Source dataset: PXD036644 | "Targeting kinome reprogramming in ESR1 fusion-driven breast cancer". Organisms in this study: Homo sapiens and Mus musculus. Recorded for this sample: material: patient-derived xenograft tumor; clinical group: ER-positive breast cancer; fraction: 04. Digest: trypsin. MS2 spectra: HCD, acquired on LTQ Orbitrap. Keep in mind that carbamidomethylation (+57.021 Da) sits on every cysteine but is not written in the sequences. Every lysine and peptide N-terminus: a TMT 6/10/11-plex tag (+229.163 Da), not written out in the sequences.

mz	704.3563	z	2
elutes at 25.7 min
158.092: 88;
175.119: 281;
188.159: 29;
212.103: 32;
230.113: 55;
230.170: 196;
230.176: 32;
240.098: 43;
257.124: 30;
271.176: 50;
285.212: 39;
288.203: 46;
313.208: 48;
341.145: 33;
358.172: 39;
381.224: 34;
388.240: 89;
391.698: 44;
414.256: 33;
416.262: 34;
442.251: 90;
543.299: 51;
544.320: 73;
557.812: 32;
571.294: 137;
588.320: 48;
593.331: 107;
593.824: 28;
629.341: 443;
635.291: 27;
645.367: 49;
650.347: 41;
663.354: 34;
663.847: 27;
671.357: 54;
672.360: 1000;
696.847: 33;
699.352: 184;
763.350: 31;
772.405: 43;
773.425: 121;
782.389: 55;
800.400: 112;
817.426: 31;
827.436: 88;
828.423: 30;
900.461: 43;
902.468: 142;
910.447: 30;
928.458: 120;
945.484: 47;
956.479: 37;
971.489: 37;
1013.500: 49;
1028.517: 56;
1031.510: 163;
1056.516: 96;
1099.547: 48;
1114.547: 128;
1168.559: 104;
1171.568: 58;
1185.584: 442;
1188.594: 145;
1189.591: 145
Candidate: M(ox)EEQTQQIR
Match confidence: 0.99
Modifications: oxidation on M1; Monoisotopic mass: 1406.7027 Da; Error: -3.3 ppm; Source protein: Apolipoprotein E (Apoe, P08226); Precursor neutral mass: 1406.698 Da; Stretches of unproven order: none
Peak assignments:
  175.119 y(1)
  288.203 y(2)
  416.262 y(3)
  544.320 y(4)
  645.367 y(5)
  773.425 y(6)
  902.468 y(7)
  1031.510 y(8)
  635.291 b(3)
  763.350 b(4)
  158.092 y(1)-NH3
  271.176 y(2)-NH3
  1013.500 y(8)-H2O
  442.251 b(2)-CH4SO
  571.294 b(3)-CH4SO
  699.352 b(4)-CH4SO
  800.400 b(5)-CH4SO
  928.458 b(6)-CH4SO
  1056.516 b(7)-CH4SO
  672.360 parent-CH4SO++
  230.170 tag ion